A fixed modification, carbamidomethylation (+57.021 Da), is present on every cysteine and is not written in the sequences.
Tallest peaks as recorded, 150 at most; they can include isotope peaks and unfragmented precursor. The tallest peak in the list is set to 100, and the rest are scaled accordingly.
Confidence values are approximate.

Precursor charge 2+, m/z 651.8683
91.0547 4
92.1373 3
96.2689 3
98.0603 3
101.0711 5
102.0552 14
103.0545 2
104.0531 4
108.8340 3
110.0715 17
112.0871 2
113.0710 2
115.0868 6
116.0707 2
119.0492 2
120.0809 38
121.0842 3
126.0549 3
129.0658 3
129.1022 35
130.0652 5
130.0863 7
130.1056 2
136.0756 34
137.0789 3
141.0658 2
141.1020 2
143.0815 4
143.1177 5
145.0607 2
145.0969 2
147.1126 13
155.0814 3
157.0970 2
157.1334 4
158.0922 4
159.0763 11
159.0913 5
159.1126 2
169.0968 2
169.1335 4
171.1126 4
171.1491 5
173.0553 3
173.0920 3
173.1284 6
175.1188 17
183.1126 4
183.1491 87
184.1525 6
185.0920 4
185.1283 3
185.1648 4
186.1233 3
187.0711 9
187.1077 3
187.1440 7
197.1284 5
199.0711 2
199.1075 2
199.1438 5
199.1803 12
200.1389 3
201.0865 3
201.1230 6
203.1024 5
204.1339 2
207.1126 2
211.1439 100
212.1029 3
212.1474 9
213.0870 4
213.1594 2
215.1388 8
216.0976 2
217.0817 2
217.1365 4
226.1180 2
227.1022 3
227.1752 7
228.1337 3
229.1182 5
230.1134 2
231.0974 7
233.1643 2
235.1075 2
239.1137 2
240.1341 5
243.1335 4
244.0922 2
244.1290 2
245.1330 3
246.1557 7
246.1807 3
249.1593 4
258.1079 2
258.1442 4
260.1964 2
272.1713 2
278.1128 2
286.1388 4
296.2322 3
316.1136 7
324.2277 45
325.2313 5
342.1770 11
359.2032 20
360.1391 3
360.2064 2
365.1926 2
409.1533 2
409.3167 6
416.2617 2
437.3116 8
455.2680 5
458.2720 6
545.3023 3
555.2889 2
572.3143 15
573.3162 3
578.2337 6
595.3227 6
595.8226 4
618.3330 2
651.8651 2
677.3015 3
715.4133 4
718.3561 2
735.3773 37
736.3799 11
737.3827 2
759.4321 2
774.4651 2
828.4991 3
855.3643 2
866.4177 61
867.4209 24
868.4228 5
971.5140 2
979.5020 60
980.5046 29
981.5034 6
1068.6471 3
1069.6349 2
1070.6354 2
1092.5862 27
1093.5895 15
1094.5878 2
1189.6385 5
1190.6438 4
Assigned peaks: y1 (175.1188); y3 (359.2032); y4 (458.2720); y5 (572.3143); y6 (735.3773); y7 (866.4177); y8 (979.5020); y9 (1092.5862); y10 (1189.6385); y10²⁺ (595.3227); b2 (211.1439); b3 (324.2277); b4 (437.3116); y1-NH3 (158.0922); y3-NH3 (342.1770); y5-NH3 (555.2889); y6-NH3 (718.3561); a2 (183.1491); a3 (296.2322); a4 (409.3167); precursor²⁺ (651.8651); internal PS-CO (157.0970); internal VP-CO (169.1335); internal PS (185.0920); internal VP (197.1284); internal II-CO (199.1803); internal IM-CO (217.1365); internal II (227.1752); internal IM (245.1330); internal YN (278.1128); internal MYN (409.1533); internal PIIM (455.2680); internal PIIMY (618.3330); M immonium (104.0531); R-NH3 immonium (112.0871); Y immonium (136.0756); Y immonium isotope (137.0789); a2 isotope (184.1525); b2 isotope (212.1474); b3 isotope (325.2313); y3 isotope (360.2064); y5 isotope (573.3162); y10²⁺ isotope (595.8226); y6 isotope (736.3799); y6 2nd isotope (737.3827); y7 isotope (867.4209); y7 2nd isotope (868.4228); y8 isotope (980.5046); y8 2nd isotope (981.5034); y9 isotope (1093.5895); y9 2nd isotope (1094.5878); y10 isotope (1190.6438)
ID: LPIIMYNVPSR [secure]
Molecular formula: C60H99N15O15S; Calculated monoisotopic mass: 1301.7166 Da; Precursor error: +4.2 ppm; Explained intensity: 63%; From protein: 4-hydroxy-tetrahydrodipicolinate synthase (dapA, C7GAJ1); Position in protein: 130-140; Taxon: Roseburia intestinalis; Measured neutral mass: 1301.722 Da; Order taken from the database: P9-S10

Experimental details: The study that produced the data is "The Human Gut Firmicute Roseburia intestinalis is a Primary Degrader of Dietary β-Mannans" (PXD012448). Sample origin: Roseburia intestinalis L1-82. The sample: strain: L1-82; genome: PRJNA30005; medium: YCFA with 0.5% glucose; time: mid-exponential phase. Protein digestion was performed with trypsin. Acquisition details: instrument Q Exactive, fragmentation HCD.